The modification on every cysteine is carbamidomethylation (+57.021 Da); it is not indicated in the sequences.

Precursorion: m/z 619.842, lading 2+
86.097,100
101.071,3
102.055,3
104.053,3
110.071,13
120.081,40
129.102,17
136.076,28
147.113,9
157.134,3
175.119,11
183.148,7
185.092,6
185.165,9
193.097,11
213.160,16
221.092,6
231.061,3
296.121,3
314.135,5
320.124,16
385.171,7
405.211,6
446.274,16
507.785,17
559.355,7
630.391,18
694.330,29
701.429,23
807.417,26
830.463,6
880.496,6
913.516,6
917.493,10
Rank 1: [Gln->pyro-Glu]-QLPSEAALSLAR, 0.99
Formula: C54H91N15O18; Calculated monoisotopic mass: 1237.6667 Da; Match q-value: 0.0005; From protein: Flagellin FlaG (PP_4377, Q88ES6)
Peak annotations:
86.097,immonium L/I
101.071,immonium Q
102.055,immonium E
175.119,y1
185.092,internal PS
296.121,internal PSE-18
314.135,internal PSE
385.171,internal PSEA
446.274,y4
507.785,y10(2+)
559.355,y5
630.391,y6
701.429,y7
830.463,y8
917.493,y9

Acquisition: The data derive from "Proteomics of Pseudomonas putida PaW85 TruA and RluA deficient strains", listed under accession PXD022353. Sample origin: Pseudomonas putida KT2440. Conditions of this sample: strain: PaW85 (KT2440 isogenic); material: whole cells; genotype: rluA deletion; medium: M9 glucose + casamino acids; time: mid-log phase. enzyme=trypsin. Tandem mass spectra were obtained on LTQ Orbitrap XL.